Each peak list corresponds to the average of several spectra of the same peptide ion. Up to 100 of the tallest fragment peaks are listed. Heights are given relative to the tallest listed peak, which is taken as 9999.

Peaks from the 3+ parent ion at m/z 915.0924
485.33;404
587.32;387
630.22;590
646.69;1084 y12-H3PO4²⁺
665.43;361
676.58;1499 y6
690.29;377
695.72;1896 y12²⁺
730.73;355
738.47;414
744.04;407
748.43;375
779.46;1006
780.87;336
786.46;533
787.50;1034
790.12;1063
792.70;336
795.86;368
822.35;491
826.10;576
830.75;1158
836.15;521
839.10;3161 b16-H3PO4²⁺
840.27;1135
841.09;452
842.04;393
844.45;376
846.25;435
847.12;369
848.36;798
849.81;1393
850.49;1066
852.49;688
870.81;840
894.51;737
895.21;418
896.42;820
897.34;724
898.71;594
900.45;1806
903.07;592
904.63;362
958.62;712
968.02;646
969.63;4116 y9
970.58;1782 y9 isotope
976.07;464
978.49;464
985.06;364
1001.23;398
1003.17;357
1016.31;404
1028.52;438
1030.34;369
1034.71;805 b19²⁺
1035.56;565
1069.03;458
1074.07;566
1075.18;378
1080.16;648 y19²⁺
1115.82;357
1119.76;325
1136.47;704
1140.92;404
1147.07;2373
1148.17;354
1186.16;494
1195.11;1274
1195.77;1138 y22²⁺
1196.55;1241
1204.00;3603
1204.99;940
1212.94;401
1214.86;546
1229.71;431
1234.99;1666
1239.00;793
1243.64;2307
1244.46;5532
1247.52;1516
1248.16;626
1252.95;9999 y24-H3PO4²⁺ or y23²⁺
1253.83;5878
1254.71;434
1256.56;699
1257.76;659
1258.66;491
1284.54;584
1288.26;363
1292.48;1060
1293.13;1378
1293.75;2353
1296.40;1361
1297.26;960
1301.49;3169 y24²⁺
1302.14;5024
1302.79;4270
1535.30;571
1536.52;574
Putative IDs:
- [Dimethyl]-IPN[Deamidated]GSSSSEGEIS[Phospho]PRS[Phospho]PPVPSLFGK[Dimethyl]: 35%
- [Dimethyl]-IPN[Deamidated]GS[Phospho]SSSEGEISPRS[Phospho]PPVPSLFGK[Dimethyl]: 20%
- [Dimethyl]-IPN[Deamidated]GSS[Phospho]SSEGEISPRS[Phospho]PPVPSLFGK[Dimethyl]: 20%
- [Dimethyl]-IPN[Deamidated]GSSS[Phospho]SEGEISPRS[Phospho]PPVPSLFGK[Dimethyl]: 5%
The doubt is over which residue is modified.

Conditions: The sample derives from Arabidopsis thaliana. Fragmentation: CID. Fragment m/z values are accurate only to about 0.5.